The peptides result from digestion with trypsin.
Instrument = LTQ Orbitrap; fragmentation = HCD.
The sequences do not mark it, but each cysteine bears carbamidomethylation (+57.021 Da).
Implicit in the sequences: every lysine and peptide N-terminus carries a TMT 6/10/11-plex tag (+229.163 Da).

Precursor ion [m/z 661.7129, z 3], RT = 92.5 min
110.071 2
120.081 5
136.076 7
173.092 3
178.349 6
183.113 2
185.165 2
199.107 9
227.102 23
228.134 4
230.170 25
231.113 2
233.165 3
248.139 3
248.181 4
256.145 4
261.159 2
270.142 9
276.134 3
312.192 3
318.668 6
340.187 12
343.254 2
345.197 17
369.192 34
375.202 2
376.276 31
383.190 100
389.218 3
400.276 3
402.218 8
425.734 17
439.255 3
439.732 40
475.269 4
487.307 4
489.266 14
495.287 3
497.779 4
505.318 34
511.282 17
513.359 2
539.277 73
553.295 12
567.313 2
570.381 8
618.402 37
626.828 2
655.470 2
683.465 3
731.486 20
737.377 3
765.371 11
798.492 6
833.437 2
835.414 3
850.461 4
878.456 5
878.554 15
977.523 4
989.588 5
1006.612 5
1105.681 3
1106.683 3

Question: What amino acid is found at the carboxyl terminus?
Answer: Lysine, K.

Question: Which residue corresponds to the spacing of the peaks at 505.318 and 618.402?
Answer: gap=113.084; residue=leucine or isoleucine (L/I); residue mass=113.084

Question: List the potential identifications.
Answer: N(deam)GHPEIVQFLLEK
ID confidence: firm, 99%

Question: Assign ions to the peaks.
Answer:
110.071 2 immonium H
120.081 5 immonium F
136.076 7 ?
173.092 3 ?
178.349 6 ?
183.113 2 ?
185.165 2 ?
199.107 9 internal-PE-CO
227.102 23 internal-PE
228.134 4 internal-VQ
230.170 25 whole tag
231.113 2 ?
233.165 3 internal-FL-CO
248.139 3 internal-QF-CO
248.181 4 ?
256.145 4 ?
261.159 2 internal-FL
270.142 9 b3++
276.134 3 internal-QF
312.192 3 ?
318.668 6 b4++
340.187 12 internal-PEI
343.254 2 ?
345.197 17 b1
369.192 34 ?
375.202 2 internal-VQF
376.276 31 y1
383.190 100 b5++
389.218 3 internal-QFL
400.276 3 ?
402.218 8 b2
425.734 17 ?
439.255 3 internal-PEIV
439.732 40 b6++
475.269 4 ?
487.307 4 y2-H2O
489.266 14 b7++
495.287 3 ?
497.779 4 ?
505.318 34 y2
511.282 17 a3
513.359 2 ?
539.277 73 b3
553.295 12 b8++
567.313 2 internal-PEIVQ
570.381 8 ?
618.402 37 y3
626.828 2 b9++
655.470 2 ?
683.465 3 ?
731.486 20 y4
737.377 3 a5
765.371 11 b5
798.492 6 ?
833.437 2 ?
835.414 3 ?
850.461 4 a6
878.456 5 b6
878.554 15 y5
977.523 4 b7
989.588 5 y6-NH3
1006.612 5 y6
1105.681 3 y7
1106.683 3 y7 iso1

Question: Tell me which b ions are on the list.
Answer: b1, b2, b3, b4, b5, b6, b7, b8 and b9.